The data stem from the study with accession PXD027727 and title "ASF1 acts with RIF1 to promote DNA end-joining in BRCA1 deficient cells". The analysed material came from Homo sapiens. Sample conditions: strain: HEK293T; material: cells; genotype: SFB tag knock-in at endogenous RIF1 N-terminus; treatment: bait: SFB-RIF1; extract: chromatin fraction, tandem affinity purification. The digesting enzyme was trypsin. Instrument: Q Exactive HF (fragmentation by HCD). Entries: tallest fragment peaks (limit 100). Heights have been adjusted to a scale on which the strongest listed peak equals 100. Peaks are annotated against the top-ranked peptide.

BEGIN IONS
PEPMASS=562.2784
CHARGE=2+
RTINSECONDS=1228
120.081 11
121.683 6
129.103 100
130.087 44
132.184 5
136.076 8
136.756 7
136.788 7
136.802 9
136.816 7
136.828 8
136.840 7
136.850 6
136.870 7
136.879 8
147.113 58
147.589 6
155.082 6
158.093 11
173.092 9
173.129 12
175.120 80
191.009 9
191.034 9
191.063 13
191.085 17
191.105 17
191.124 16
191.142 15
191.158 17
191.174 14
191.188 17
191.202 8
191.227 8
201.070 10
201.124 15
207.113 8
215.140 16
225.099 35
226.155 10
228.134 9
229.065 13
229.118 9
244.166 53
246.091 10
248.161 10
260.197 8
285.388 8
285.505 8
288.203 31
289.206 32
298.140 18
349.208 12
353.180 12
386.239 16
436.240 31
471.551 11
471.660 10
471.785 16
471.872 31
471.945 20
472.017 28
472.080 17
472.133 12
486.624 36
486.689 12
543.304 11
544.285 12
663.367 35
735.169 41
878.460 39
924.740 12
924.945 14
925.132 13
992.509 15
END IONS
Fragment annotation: y1-H2O (129.103), y1 (147.113), y1-NH3 (130.087), y8 (878.460), y6 (663.367), y4 (436.240), y9 (992.509), b2-NH3 (229.065), y3 (349.208), b2 (246.091), y2 (248.161)
Peptide: MNSQNLSTTK
Confidence in the match: high
Alternative assignments: n/a
PTMs: none; Chemical formula: C44H78N14O18S; Calculated monoisotopic mass: 1122.5339 Da; Explained intensity: 27%; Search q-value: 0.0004; Species: Homo sapiens; Precursor neutral mass: 1122.542 Da; Order taken from the database: S3-Q4, N5-L6